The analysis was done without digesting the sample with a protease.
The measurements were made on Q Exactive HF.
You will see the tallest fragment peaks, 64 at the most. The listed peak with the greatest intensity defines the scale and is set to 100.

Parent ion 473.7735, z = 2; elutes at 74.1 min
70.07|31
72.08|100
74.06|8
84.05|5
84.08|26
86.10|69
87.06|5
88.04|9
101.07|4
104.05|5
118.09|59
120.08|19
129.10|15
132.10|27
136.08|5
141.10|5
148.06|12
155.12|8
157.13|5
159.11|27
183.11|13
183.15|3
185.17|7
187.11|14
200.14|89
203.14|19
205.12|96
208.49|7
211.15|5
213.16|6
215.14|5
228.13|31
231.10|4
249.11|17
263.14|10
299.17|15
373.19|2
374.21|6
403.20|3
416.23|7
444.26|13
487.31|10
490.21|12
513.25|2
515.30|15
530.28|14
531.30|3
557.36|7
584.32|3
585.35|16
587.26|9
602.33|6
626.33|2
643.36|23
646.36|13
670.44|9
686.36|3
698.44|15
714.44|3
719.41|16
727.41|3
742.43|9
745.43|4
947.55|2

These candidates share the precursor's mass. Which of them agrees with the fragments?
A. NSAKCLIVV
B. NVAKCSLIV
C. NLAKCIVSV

Chosen: C (NLAKCIVSV). Matched b and y ions per candidate: 1 for A, 1 for B and 8 for C.

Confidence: 0.99
Identified fragments: 72.08 -> immonium V | 84.08 -> immonium K-NH3 | 86.10 -> immonium L/I | 87.06 -> a(1) | 118.09 -> y(1) | 185.17 -> int IV-CO | 187.11 -> y(2)-H2O | 200.14 -> a(2) | 205.12 -> y(2) | 213.16 -> int IV | 228.13 -> b(2) | 299.17 -> b(3) | 403.20 -> int CIVS | 416.23 -> int LAKC | 444.26 -> int KCIV | 513.25 -> b(5)-NH3 | 530.28 -> b(5) | 626.33 -> b(6)-NH3 | 643.36 -> b(6) | 714.44 -> a(7) | 719.41 -> y(7) | 742.43 -> b(7)